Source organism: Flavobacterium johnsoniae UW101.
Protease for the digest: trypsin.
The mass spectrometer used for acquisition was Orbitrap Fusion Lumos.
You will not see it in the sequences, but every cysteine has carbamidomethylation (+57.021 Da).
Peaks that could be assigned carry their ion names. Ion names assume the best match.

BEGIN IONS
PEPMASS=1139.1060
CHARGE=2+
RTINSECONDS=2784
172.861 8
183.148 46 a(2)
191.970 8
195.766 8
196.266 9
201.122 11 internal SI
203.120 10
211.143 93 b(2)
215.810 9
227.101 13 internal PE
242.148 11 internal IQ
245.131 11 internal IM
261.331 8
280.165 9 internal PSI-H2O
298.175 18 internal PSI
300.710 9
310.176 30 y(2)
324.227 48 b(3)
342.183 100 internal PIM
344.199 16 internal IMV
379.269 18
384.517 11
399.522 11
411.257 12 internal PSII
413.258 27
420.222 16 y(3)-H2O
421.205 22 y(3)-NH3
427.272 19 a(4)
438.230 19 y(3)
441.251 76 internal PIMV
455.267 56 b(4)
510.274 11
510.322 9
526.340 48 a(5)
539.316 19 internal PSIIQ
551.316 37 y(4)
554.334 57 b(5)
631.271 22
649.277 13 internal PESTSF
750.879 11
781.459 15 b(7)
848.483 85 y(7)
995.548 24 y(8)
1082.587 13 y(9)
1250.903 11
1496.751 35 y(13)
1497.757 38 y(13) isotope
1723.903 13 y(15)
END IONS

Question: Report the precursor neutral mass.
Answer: Neutral mass: 2276.197 Da; formula: (m/z − 1.00728) × 2.

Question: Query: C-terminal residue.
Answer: Lysine, written K.

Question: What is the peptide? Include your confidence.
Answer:
1. LPIMVLNPESTSFPSIIQYK (confidence 99%)

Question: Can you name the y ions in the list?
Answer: y2, y3, y4, y7, y8, y9, y13 and y15.

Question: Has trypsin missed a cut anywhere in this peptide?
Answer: There are none.